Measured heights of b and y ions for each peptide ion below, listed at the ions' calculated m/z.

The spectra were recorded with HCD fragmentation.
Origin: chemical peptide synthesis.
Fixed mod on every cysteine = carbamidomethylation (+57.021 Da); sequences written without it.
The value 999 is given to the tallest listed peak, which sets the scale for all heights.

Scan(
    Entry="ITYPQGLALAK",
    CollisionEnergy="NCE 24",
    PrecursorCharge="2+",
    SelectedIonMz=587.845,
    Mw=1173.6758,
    mz_array=[480.779, 797.488, 399.248, 960.551, 215.139, 1061.599, 572.377, 378.202, 700.435, 218.150, 402.271, 531.303, 147.113, 331.234, 350.721],
    intensity_array=[999, 979, 599, 310, 290, 100, 60, 40, 40, 30, 30, 30, 20, 20, 10],
    annotation=["y_9²⁺", "y_8", "y_8²⁺", "y_9", "b_2", "y_10", "y_6", "b_3", "y_7", "y_2", "y_4", "y_10²⁺", "y_1", "y_3", "y_7²⁺"]
)

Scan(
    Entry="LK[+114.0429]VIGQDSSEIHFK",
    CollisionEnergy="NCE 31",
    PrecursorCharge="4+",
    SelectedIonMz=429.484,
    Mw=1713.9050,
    mz_array=[455.298, 431.240, 294.181, 147.113, 356.229, 544.324, 962.458, 673.367, 424.219, 481.733, 847.431, 380.703, 568.382, 574.273, 625.403, 1147.538, 630.815, 216.124, 272.666, 284.694, 337.187, 545.762, 178.618],
    intensity_array=[999, 769, 579, 460, 450, 450, 390, 350, 300, 290, 280, 270, 270, 200, 170, 70, 40, 30, 30, 20, 20, 20, 10],
    annotation=["b_3", "y_3", "y_2", "y_1", "b_2", "y_4", "y_8", "y_5", "y_7²⁺", "y_8²⁺", "y_7", "y_6²⁺", "b_4", "y_10²⁺", "b_5", "y_10", "y_11²⁺", "y_3²⁺", "y_4²⁺", "b_4²⁺", "y_5²⁺", "y_9²⁺", "b_2²⁺"]
)

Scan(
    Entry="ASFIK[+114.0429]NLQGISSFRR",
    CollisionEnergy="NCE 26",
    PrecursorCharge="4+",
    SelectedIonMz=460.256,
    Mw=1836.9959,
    mz_array=[475.762, 560.650, 411.733, 511.627, 589.325, 710.394, 532.304, 473.932, 159.076, 589.660, 766.936, 555.302, 775.410, 306.145, 565.320, 326.680, 175.119, 419.229, 537.291, 661.367, 283.164, 383.222],
    intensity_array=[999, 929, 829, 619, 589, 529, 300, 290, 230, 230, 190, 110, 100, 90, 70, 60, 50, 50, 50, 40, 20, 20],
    annotation=["y_8²⁺", "y_13³⁺", "y_7²⁺", "y_12³⁺", "y_10²⁺", "y_11²⁺", "y_9²⁺", "y_11³⁺", "b_2", "y_14³⁺", "y_12²⁺", "b_14³⁺", "b_6", "b_3", "y_4", "y_5²⁺", "y_1", "b_4", "b_9²⁺", "b_5", "y_4²⁺", "y_6²⁺"]
)

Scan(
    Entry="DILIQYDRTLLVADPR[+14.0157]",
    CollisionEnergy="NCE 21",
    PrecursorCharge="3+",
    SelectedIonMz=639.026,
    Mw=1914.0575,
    mz_array=[730.896, 787.438, 843.981, 342.202, 286.187, 684.404, 571.320, 229.118, 666.867, 672.880, 616.338, 472.251, 455.286, 1231.668, 559.796, 722.414, 1118.584, 342.706, 585.336, 1344.752, 401.214, 509.272, 583.345, 746.408, 527.822, 1017.536, 797.488, 815.446],
    intensity_array=[999, 729, 629, 500, 450, 350, 340, 320, 320, 290, 260, 250, 210, 170, 160, 140, 120, 80, 80, 60, 50, 40, 40, 40, 30, 20, 10, 10],
    annotation=["y_12²⁺", "y_13²⁺", "y_14²⁺", "b_3", "y_2", "y_6", "y_5", "b_2", "y_11²⁺", "b_11²⁺", "b_10²⁺", "y_4", "b_4", "b_10", "b_9²⁺", "b_12²⁺", "b_9", "y_6²⁺", "y_10²⁺", "b_11", "y_3", "b_8²⁺", "b_5", "b_6", "y_9²⁺", "b_8", "y_7", "b_14²⁺"]
)

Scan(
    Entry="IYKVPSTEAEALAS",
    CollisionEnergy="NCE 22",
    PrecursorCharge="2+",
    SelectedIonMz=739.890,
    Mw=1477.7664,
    mz_array=[595.309, 687.369, 651.851, 504.318, 1189.610, 559.790, 975.463, 177.087, 405.250, 277.155, 1302.694, 290.171, 1118.573, 1074.531, 361.208, 918.493, 1202.626, 989.530, 490.251, 561.288, 601.371, 683.348, 789.451, 106.050, 495.269, 688.403, 690.330, 601.817],
    intensity_array=[999, 869, 839, 450, 270, 240, 230, 190, 160, 120, 120, 110, 80, 70, 60, 60, 60, 40, 30, 30, 30, 30, 30, 20, 20, 20, 20, 10],
    annotation=["b_11²⁺", "b_13²⁺", "b_12²⁺", "b_4", "b_11", "b_10²⁺", "y_10", "y_2", "b_3", "b_2", "b_12", "y_3", "b_10", "y_11", "y_4", "b_8", "y_12", "b_9", "y_5", "y_6", "b_5", "y_13²⁺", "b_7", "y_1", "b_9²⁺", "b_6", "y_7", "y_12²⁺"]
)

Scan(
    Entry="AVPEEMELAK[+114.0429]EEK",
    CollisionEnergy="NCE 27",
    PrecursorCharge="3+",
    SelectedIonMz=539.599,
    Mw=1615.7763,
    mz_array=[723.843, 718.373, 171.113, 647.336, 831.457, 1220.583, 276.155, 405.198, 960.500, 147.113, 359.690, 1091.540, 416.232, 324.172, 610.795, 675.316, 1349.625],
    intensity_array=[999, 180, 170, 170, 80, 70, 50, 50, 50, 40, 40, 40, 30, 20, 20, 20, 10],
    annotation=["y_11²⁺", "y_5", "b_2", "y_4", "y_6", "y_9", "y_2", "y_3", "y_7", "y_1", "y_5²⁺", "y_8", "y_6²⁺", "y_4²⁺", "y_9²⁺", "y_10²⁺", "y_10"]
)

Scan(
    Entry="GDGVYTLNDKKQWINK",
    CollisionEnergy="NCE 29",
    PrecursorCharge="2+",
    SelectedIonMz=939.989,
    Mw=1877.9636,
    mz_array=[261.156, 853.965, 775.920, 1173.637, 329.146, 560.319, 1387.769, 230.077, 374.240, 944.568, 1286.722, 694.388, 866.936, 1550.833, 688.378, 816.473, 809.915, 1059.595, 1319.659, 1618.822, 492.209, 593.257, 1191.600, 147.113, 706.341, 753.373, 911.478, 935.411, 1505.738, 660.333, 825.454],
    intensity_array=[999, 888, 666, 611, 500, 444, 444, 389, 389, 389, 389, 333, 333, 333, 278, 278, 222, 222, 222, 222, 166, 166, 166, 111, 111, 111, 111, 111, 111, 55, 55],
    annotation=["y_2", "y_14²⁺", "y_12²⁺", "y_9", "b_4", "y_4", "y_11", "b_3", "y_3", "y_7", "y_10", "y_11²⁺", "b_15²⁺", "y_12", "y_5", "y_6", "b_14²⁺", "y_8", "b_12", "b_14", "b_5", "b_6", "b_11", "y_1", "b_7", "b_13²⁺", "y_15²⁺", "b_9", "b_13", "b_12²⁺", "y_13²⁺"]
)

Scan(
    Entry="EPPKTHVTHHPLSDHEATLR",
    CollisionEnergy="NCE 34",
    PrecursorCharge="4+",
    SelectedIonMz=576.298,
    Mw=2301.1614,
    mz_array=[569.796, 460.288, 589.330, 363.698, 928.448, 464.728, 175.119, 692.696, 1138.585, 726.389, 389.251, 638.326, 425.886, 521.270, 617.647, 505.255, 583.964, 660.345, 757.379, 841.416, 1041.532, 227.103, 288.203, 380.200, 421.212, 471.573, 806.913, 875.443, 925.966, 538.278, 526.267, 706.855, 1275.644],
    intensity_array=[999, 654, 506, 271, 271, 222, 210, 210, 210, 197, 173, 173, 148, 136, 136, 86, 74, 62, 62, 62, 62, 49, 49, 49, 49, 49, 49, 49, 49, 37, 25, 25, 12],
    annotation=["y_10²⁺", "y_4", "y_5", "y_6²⁺", "y_8", "y_8²⁺", "y_1", "y_18³⁺", "y_10", "y_6", "y_3", "y_11²⁺", "y_11³⁺", "y_9²⁺", "y_16³⁺", "y_13³⁺", "y_15³⁺", "y_17³⁺", "y_13²⁺", "y_7", "y_9", "b_2", "y_2", "y_10³⁺", "y_7²⁺", "y_12³⁺", "y_14²⁺", "y_15²⁺", "y_16²⁺", "y_14³⁺", "b_14³⁺", "y_12²⁺", "y_11"]
)

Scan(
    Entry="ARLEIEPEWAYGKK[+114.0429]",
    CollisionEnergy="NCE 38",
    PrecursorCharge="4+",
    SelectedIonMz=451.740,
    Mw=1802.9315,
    mz_array=[470.272, 583.356, 446.272, 389.251, 261.156, 609.336, 228.146, 680.373, 712.399, 341.230, 866.452, 235.640, 995.495, 938.494],
    intensity_array=[999, 330, 220, 210, 160, 160, 100, 100, 100, 70, 60, 20, 20, 10],
    annotation=["b_4", "b_5", "y_3", "y_2", "y_1", "y_4", "b_2", "y_5", "b_6", "b_3", "y_6", "b_4²⁺", "y_7", "b_8"]
)

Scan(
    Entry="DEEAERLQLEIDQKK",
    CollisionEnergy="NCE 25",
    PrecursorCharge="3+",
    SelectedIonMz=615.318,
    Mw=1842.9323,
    mz_array=[800.439, 735.917, 245.077, 700.399, 374.119, 631.377, 760.420, 873.504, 486.225, 635.878, 518.293, 403.266, 437.256, 542.767, 445.157, 607.288, 971.443, 843.384, 147.113, 380.714, 730.300, 316.192, 365.654, 275.208, 501.285, 557.827, 1084.527, 422.196, 1001.563, 1213.570],
    intensity_array=[999, 659, 589, 250, 180, 140, 140, 120, 110, 110, 80, 70, 70, 70, 60, 60, 60, 50, 40, 40, 40, 30, 30, 20, 20, 20, 20, 10, 10, 10],
    annotation=["y_13²⁺", "y_12²⁺", "b_2", "y_11²⁺", "b_3", "y_5", "y_6", "y_7", "b_8²⁺", "y_10²⁺", "y_4", "y_3", "y_7²⁺", "b_9²⁺", "b_4", "b_10²⁺", "b_8", "b_7", "y_1", "y_6²⁺", "b_6", "y_5²⁺", "b_6²⁺", "y_2", "y_8²⁺", "y_9²⁺", "b_9", "b_7²⁺", "y_8", "b_10"]
)

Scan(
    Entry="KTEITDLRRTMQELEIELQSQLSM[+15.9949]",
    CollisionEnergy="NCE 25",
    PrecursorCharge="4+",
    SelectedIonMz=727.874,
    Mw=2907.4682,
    mz_array=[253.085, 166.053, 886.137, 848.443, 776.746, 915.148, 696.365, 366.169, 805.756, 734.060, 581.260, 688.351, 1100.586, 653.351, 1044.044, 1272.160, 615.656, 1164.615, 709.319, 979.522, 494.228, 922.980, 1208.131, 822.403, 572.642],
    intensity_array=[999, 559, 529, 509, 380, 280, 270, 230, 220, 190, 100, 90, 90, 80, 80, 70, 50, 50, 40, 40, 30, 30, 30, 20, 10],
    annotation=["y_2", "y_1", "b_22³⁺", "b_21³⁺", "b_19³⁺", "b_23³⁺", "b_17³⁺", "y_3", "b_20³⁺", "b_18³⁺", "y_5", "b_6", "b_18²⁺", "b_16³⁺", "b_17²⁺", "b_21²⁺", "b_15³⁺", "b_19²⁺", "y_6", "b_16²⁺", "y_4", "b_15²⁺", "b_20²⁺", "y_7", "b_14³⁺"]
)

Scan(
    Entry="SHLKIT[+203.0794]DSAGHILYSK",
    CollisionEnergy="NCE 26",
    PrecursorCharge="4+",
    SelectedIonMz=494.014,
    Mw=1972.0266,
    mz_array=[225.098, 488.267, 338.182, 510.292, 623.376, 409.232, 817.457, 397.208, 147.113, 234.145, 380.721, 583.652, 760.435, 545.780, 466.277, 444.751, 488.588, 888.494, 975.526, 1090.553, 675.836, 199.108],
    intensity_array=[999, 659, 440, 350, 330, 240, 240, 230, 220, 220, 210, 120, 120, 110, 100, 90, 80, 80, 80, 80, 30, 20],
    annotation=["b_2", "y_9²⁺", "b_3", "y_4", "y_5", "y_7²⁺", "y_7", "y_3", "y_1", "y_2", "y_6²⁺", "y_14³⁺", "y_6", "y_10²⁺", "b_4", "y_8²⁺", "b_12³⁺", "y_8", "y_9", "y_10", "b_11²⁺", "y_3²⁺"]
)